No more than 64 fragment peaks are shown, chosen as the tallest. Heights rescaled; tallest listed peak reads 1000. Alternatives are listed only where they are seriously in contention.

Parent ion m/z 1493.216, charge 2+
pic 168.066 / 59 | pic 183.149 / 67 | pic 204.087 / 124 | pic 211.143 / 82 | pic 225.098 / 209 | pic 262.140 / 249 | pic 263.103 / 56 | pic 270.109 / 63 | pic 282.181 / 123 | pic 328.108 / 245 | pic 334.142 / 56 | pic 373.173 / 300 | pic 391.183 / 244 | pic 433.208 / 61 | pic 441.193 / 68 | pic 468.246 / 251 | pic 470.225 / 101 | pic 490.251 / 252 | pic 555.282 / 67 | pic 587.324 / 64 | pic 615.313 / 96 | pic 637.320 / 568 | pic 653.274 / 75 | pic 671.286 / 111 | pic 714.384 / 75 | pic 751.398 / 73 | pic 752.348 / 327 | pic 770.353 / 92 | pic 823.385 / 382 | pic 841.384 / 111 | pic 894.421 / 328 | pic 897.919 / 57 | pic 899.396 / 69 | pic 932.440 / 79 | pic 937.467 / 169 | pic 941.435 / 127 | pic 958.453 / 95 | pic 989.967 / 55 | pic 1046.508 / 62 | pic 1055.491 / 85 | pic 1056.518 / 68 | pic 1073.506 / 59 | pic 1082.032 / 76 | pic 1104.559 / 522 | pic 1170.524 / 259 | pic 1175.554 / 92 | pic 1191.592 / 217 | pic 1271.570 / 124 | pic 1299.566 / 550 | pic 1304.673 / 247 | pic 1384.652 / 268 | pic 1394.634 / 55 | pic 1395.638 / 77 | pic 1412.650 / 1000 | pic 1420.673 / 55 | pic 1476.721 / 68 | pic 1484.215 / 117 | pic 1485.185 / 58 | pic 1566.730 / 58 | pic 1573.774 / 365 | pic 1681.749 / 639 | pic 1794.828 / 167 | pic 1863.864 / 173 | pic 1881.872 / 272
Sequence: SHCLTEVERDELPGDLSPLAADFVEDK, probability 99%
PTMs: none
Calculated monoisotopic mass: 2984.4073 Da
Cleavages seen: 23 of 26
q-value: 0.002
Source protein: Albumin (ALB, A0A6J2DJK1)
Location: 311-337
Species: Zalophus californianus
Annotated peaks: {"y2": 262.140, "y3": 391.183, "y4": 490.251, "y5": 637.320, "y6": 752.348, "y7": 823.385, "y8": 894.421, "y10": 1104.559, "y11": 1191.592, "y12": 1304.673, "y14": 1476.721, "y15": 1573.774, "b2": 225.098, "b3": 328.108, "b4": 441.193, "b6": 671.286, "b7": 770.353, "b8": 899.396, "b9": 1055.491, "b10": 1170.524, "b11": 1299.566, "b12": 1412.650, "b14": 1566.730, "b15": 1681.749, "b15 2+": 841.384, "b16": 1794.828, "b16 2+": 897.919, "b17": 1881.872, "b17 2+": 941.435, "b18 2+": 989.967, "b19 2+": 1046.508, "b20 2+": 1082.032, "y3-H2O": 373.173, "b6-H2O": 653.274, "b12-H2O": 1394.634, "b12-NH3": 1395.638, "b17-H2O": 1863.864, "b17-H2O 2+": 932.440, "b20-NH3 2+": 1073.506, "a11": 1271.570, "a12": 1384.652, "precursor-H2O 2+": 1484.215, "int. LP-CO": 183.149, "int. LP": 211.143, "int. DF": 263.103, "int. PGD": 270.109, "int. PLA": 282.181, "int. ADF": 334.142, "int. ADFV": 433.208, "int. PLAAD": 468.246, "int. PGDLS": 470.225, "int. PLAADF": 615.313}

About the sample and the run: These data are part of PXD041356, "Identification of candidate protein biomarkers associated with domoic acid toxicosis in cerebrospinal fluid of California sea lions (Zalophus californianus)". Material from Zalophus californianus was analysed. Sample details: material: cerebrospinal fluid; setting: stranded animals in rehabilitation, collected post-mortem. Digestion: trypsin. The experiment used Orbitrap Fusion Lumos as its mass spectrometer.